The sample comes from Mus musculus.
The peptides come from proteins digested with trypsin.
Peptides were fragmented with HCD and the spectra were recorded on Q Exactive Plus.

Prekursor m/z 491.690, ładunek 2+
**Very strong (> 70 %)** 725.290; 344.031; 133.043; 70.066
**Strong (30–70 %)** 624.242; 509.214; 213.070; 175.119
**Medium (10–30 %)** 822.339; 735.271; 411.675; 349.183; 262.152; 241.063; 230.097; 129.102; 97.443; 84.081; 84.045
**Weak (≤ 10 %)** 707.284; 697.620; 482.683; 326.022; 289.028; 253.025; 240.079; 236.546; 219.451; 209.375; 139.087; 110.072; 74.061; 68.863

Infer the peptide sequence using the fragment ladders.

Precursor m/z 491.690, charge 2+, neutral mass 981.365 Da.

With water plus a proton (19.018) as the starting point, the y ladder from the C-terminus reads:
y1 175.119: +156.101 = R
y2 262.152: +87.033 = S
y3 349.183: +87.031 = S
y4 509.214: +160.031 = C(+57.02)
y5 624.242: +115.028 = D
y6 725.290: +101.048 = T
y7 822.339: +97.049 = P
Step from the last y ion to MH+: 160.03 = C(+57.02)

It matches C[Carbamidomethyl]PTDC[Carbamidomethyl]SSR, which is 981.364 Da by calculation.

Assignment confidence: high, 99%
Fragment assignments: {"Imm-P": 70.066, "Imm-T": 74.061, "a(1)": 133.043, "y(1)": 175.119, "a(2)": 230.097, "b(2)-H2O": 240.079, "y(2)": 262.152, "y(3)": 349.183, "y(7)²⁺": 411.675, "parent-H2O²⁺": 482.683, "y(4)": 509.214, "y(5)": 624.242, "y(6)-H2O": 707.284, "y(6)": 725.290, "y(7)": 822.339}